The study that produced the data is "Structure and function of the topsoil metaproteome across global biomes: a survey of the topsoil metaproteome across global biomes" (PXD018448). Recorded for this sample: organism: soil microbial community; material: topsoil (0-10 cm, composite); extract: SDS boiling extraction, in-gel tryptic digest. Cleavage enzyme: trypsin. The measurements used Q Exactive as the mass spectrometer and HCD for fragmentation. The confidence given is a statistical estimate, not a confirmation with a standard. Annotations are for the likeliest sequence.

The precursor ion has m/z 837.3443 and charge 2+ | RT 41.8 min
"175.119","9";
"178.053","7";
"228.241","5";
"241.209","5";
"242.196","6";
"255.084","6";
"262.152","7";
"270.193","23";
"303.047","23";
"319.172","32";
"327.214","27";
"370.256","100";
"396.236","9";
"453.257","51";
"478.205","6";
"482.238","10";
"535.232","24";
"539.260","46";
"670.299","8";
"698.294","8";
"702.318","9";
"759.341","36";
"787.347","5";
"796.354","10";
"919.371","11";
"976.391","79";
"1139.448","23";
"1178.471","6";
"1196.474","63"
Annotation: 175.12: y1 +R; 262.15: y2 +S; 319.17: y3 +G; 482.24: y4 +Y; 539.26: y5 +G; 702.32: y6 +Y; 759.34: y7 +G; 919.37: y8 +C[Carbamidomethyl]; 976.39: y9 +G; 1139.45: y10 +Y; 1196.47: y11 +G; 270.19: b2 +RL; 327.21: b3 +G; 478.21: b4 +C[Trioxidation]; 535.23: b5 +G; 698.29: b6 +Y; 1178.47: y11-H2O; 242.20: a2; 670.30: a6
Match: RLGC[Trioxidation]GYGC[Carbamidomethyl]GYGYGSR (probable, 90%)
Elemental formula: C68H100N22O24S2
Explained intensity: 66%
Bonds covered: 13 of 14
Observed mass: 1672.674 Da
Order taken from the database: R1-L2